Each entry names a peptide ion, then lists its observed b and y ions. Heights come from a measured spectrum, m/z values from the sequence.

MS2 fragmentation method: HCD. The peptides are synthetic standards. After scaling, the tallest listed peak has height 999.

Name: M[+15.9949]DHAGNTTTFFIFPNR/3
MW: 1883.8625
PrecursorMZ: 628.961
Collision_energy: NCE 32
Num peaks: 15
175.119 332 y1+
267.145 215 y4++
386.215 565 y3+
400.129 51 b3+
533.283 999 y4+
642.230 63 b6+
646.367 870 y5+
743.278 104 b7+
793.436 765 y6+
844.325 72 b8+
940.504 277 y7+
945.373 141 b9+
1041.552 149 y8+
1092.442 178 b10+
1239.510 76 b11+

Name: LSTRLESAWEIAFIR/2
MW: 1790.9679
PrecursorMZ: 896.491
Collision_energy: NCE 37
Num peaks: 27
175.119 999 y1+
201.123 129 b2+
288.203 144 y2+
435.271 155 y3+
458.272 173 b4+
506.309 174 y4+
522.777 85 b9++
587.299 268 b10++
619.393 446 y5+
643.841 41 b11++
700.399 177 b6+
745.909 50 y12++
748.435 163 y6+
787.431 51 b7+
796.433 37 y13++
858.468 242 b8+
934.515 265 y7+
1005.552 222 y8+
1044.547 254 b9+
1092.584 527 y9+
1173.590 576 b10+
1221.626 368 y10+
1286.674 122 b11+
1334.710 362 y11+
1357.711 162 b12+
1504.779 115 b13+
1591.859 51 y13+

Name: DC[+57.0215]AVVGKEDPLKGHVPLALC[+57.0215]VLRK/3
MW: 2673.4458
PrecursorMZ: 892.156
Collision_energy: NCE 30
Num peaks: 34
147.113 12 y1+
276.065 145 b2+
303.214 8 y2+
347.102 538 b3+
446.170 340 b4+
535.331 93 y9++
545.239 90 b5+
584.865 22 y10++
602.260 22 b6+
653.395 17 y11++
675.397 28 y5+
681.906 40 y12++
745.953 38 y13++
753.872 116 b14++
788.481 33 y6+
803.406 385 b15++
851.021 261 y15++
859.398 30 b8+
859.518 31 y7+
908.535 36 y16++
972.602 21 y8+
973.056 46 y17++
974.425 157 b9+
1037.104 24 y18++
1065.614 263 y19++
1069.655 999 y9+
1115.149 230 y20++
1164.683 51 y21++
1168.724 81 y10+
1184.562 19 b11+
1200.201 39 y22++
1305.782 19 y11+
1312.657 17 b12+
1362.804 49 y12+

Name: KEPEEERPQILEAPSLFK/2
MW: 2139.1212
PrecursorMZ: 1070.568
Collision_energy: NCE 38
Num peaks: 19
147.113 682 y1+
258.145 142 b2+
294.181 999 y2+
355.198 54 b3+
407.265 226 y3+
494.297 131 y4+
573.332 74 y10++
591.350 625 y5+
613.283 84 b5+
618.815 46 b10++
662.387 153 y6+
739.878 62 b12++
742.325 51 b6+
867.439 126 b15++
898.427 176 b7+
1242.709 56 y11+
1349.706 75 b11+
1478.749 297 b12+
1549.786 116 b13+

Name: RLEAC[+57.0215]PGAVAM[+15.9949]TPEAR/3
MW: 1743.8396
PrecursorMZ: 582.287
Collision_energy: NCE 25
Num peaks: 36
175.119 28 y1+
236.629 53 y4++
246.156 80 y2+
287.153 33 y5++
315.655 75 b5++
360.671 64 y6++
364.181 96 b6++
375.199 17 y3+
392.692 584 b7++
396.189 192 y7++
399.235 19 b3+
428.211 706 b8++
445.724 159 y8++
470.272 62 b4+
472.251 405 y4+
477.745 410 b9++
481.242 18 y9++
513.263 241 b10++
558.279 287 y11++
573.299 386 y5+
586.781 72 b11++
630.303 463 b5+
637.305 48 b12++
638.295 12 y12++
720.334 510 y6+
784.377 332 b7+
791.372 887 y7+
855.414 999 b8+
890.440 286 y8+
954.483 287 b9+
961.477 62 y9+
1018.499 41 y10+
1025.520 83 b10+
1115.551 27 y11+
1172.555 22 b11+
1273.603 13 b12+

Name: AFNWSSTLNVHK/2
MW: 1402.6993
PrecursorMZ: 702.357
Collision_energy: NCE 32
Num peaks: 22
147.113 109 y1+
219.113 378 b2+
284.172 330 y2+
333.156 390 b3+
383.240 82 y3+
443.243 9 y8++
497.283 140 y4+
519.235 54 b4+
536.283 67 y9++
593.304 96 y10++
606.267 22 b5+
610.367 108 y5+
629.304 13 b11++
666.838 35 y11++
711.415 155 y6+
798.447 448 y7+
885.479 999 y8+
1021.474 11 b9+
1071.558 378 y9+
1120.542 18 b10+
1185.601 219 y10+
1257.601 15 b11+

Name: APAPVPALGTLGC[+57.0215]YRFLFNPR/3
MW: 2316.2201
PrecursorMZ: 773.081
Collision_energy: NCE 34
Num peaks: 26
169.097 424 b2+
175.119 25 y1+
240.134 92 b3+
267.145 3 y4++
272.172 45 y2+
337.187 54 b4+
386.215 16 y3+
436.255 47 b5+
533.283 12 y4+
556.804 5 y8++
646.367 13 y5+
665.330 29 y10++
721.872 21 y11++
772.396 28 y12++
793.436 22 y6+
800.906 168 y13++
857.448 172 y14++
892.967 139 y15++
892.979 139 b17++
941.493 999 y16++
991.027 80 y17++
1039.554 322 y18++
1075.072 152 y19++
1123.599 10 y20++
1329.652 8 y10+
1442.736 4 y11+

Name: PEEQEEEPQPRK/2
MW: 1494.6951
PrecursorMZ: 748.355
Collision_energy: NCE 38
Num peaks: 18
227.103 675 b2+
303.214 17 y2+
356.145 378 b3+
400.267 286 y3+
484.204 173 b4+
528.325 35 y4+
613.246 91 b5+
625.378 999 y5+
635.307 18 y10++
675.302 15 b11++
742.289 75 b6+
754.421 292 y6+
871.332 50 b7+
883.463 377 y7+
1012.506 461 y8+
1140.564 251 y9+
1269.607 331 y10+
1398.650 145 y11+

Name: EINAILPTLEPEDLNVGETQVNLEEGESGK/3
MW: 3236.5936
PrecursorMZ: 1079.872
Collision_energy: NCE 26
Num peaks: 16
147.113 87 y1+
291.166 136 y3+
357.177 141 b3+
428.214 841 b4+
541.298 999 b5+
606.273 100 y6+
654.382 539 b6+
735.316 355 y7+
788.378 132 y15++
962.443 777 y9+
1061.511 512 y10+
1072.503 454 y20++
1189.570 177 y11+
1290.617 360 y12+
1292.617 581 y24++
1476.681 619 y14+